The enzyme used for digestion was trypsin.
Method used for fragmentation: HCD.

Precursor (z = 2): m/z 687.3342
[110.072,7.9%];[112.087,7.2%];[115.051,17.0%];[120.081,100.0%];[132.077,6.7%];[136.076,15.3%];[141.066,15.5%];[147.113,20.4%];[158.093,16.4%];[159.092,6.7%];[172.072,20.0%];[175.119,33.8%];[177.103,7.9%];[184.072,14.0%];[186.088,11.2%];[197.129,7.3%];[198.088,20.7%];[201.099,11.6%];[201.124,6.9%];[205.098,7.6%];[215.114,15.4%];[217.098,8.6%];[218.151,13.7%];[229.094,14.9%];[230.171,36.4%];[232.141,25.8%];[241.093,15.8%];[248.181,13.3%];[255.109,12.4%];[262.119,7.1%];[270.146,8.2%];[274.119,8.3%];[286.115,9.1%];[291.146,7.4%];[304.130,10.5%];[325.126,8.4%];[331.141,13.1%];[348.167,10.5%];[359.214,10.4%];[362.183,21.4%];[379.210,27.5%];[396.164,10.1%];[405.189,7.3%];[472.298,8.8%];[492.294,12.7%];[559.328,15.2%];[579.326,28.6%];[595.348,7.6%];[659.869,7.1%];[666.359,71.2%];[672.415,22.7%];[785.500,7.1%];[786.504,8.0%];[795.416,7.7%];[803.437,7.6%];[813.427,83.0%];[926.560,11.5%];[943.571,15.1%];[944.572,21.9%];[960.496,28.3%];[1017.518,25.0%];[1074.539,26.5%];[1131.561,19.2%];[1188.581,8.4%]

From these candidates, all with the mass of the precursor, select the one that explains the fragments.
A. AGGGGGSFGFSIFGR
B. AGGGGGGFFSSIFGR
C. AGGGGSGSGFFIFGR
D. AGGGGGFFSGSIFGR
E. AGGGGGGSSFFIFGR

B.

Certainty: very strong
Peak assignments: immonium R-17 (112.09); GG internal (115.05); immonium F (120.08); a3 (158.09); GGG internal (172.07); y1 (175.12); GF-28 internal (177.10); b3 (186.09); SI internal (201.12); GF internal (205.10); y2-17 (215.11); GGGG internal (229.09); y2 (232.14); GGF internal (262.12); y3-17 (362.18); y3 (379.21); b7-18 (396.16); y4 (492.29); y5 (579.33); y6 (666.36); y7-18 (795.42); y7 (813.43); y8 (960.50); y9 (1017.52); y10 (1074.54); y11 (1131.56); y12 (1188.58)